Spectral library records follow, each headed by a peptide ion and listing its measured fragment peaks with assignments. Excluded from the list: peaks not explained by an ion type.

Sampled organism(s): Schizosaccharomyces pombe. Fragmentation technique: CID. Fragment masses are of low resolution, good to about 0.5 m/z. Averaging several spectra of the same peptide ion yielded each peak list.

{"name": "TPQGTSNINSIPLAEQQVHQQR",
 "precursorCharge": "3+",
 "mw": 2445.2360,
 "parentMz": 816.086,
 "moz": [431.40,568.40,569.30,667.50,686.20,724.00,750.40,767.60,782.60,795.40,799.40,824.60,881.00,938.20,981.40,1032.10,1060.70,1113.60,1124.80,1333.60,1334.70],
 "height": [10.9,30.9,8.2,100.0,7.2,14.4,22.6,17.2,47.9,16.5,8.5,23.5,24.9,24.8,38.8,21.9,81.8,8.9,17.7,34.7,23.4],
 "annotation": ["y3","y4","y4 13C","y5 or y11^2","b7","y12^2","y20^3","y13^2","y21^3","y6","b8","y14^2","y15^2","y16^2","y17^2","y18^2","y19^2","b11","y20^2","y11","y11 13C"]}
How sure: 0.99

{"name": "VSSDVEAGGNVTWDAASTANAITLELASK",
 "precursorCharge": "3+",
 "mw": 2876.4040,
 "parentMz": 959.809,
 "moz": [418.40,547.30,617.30,660.40,688.10,745.00,761.40,780.40,874.50,901.00,909.80,931.80,945.60,1002.40,1015.50,1058.90,1095.60,1109.60,1130.70,1131.70,1157.10,1166.30,1186.70,1195.50,1230.70,1287.10,1302.70,1318.70,1322.90,1357.40,1366.40,1559.50],
 "height": [13.3,22.9,13.0,17.7,14.6,23.2,36.6,35.5,38.1,50.9,16.4,16.7,16.2,97.2,18.2,39.1,17.7,19.8,33.7,15.2,56.4,22.1,17.0,16.0,35.0,37.9,15.7,16.1,100.0,19.0,39.7,17.7],
 "annotation": ["y4","y5","b6","y6","b7","b15^2","y7","b16^2","y8","b19-H2O^2","b19^2","y18^2","y9","b21^2","b11","b22^2","y22^2","b23^2","y11","y11 13C","b24-H2O^2","b24^2","y24-H2O^2","y24^2","b25^2","b26^2","y26^2 or b13","y13","b27^2","b28-H2O^2","b28^2","b16"]}
How sure: 0.99

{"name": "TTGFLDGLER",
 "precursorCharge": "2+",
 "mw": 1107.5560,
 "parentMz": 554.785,
 "moz": [203.10,242.10,304.10,379.20,389.10,407.30,417.40,474.30,475.30,502.40,504.30,520.30,545.80,589.30,590.30,617.30,618.30,635.30,702.40,703.40,805.50,849.40,850.50,906.50,907.50,934.40],
 "height": [7.0,3.3,5.5,7.1,3.3,7.0,2.0,21.3,2.6,7.1,4.5,9.1,100.0,38.5,4.5,4.4,2.0,7.2,41.0,6.0,2.5,10.5,2.0,70.5,12.1,2.2],
 "annotation": ["b2","b3-H2O","y2","a4","b4-H2O","b4","y3","y4","y4 13C","b5-H2O","y9^2","b5","prec-H2O^2","y5","y5 13C","b6-H2O","b6-H2O 13C","b6","y6","y6 13C","b8","y7","y7 13C","y8","y8 13C","b9"]}
How sure: 0.99

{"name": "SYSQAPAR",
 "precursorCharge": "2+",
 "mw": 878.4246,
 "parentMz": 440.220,
 "moz": [223.10,251.10,306.30,320.20,338.20,343.20,414.10,415.30,431.20,448.30,466.20,519.20,537.30,542.40,543.40,611.30,629.30,630.40],
 "height": [23.6,15.4,16.4,2.2,2.9,16.0,17.9,2.4,100.0,2.2,2.6,2.9,6.5,8.7,1.5,4.9,53.3,6.3],
 "annotation": ["a2","b2","y6-H2O^2","b3-H2O","b3","y3","y4","y4 13C","prec-H2O^2","b4-H2O","b4","b5-H2O","b5","y5","y5 13C","y6-H2O","y6","y6 13C"]}
How sure: 0.99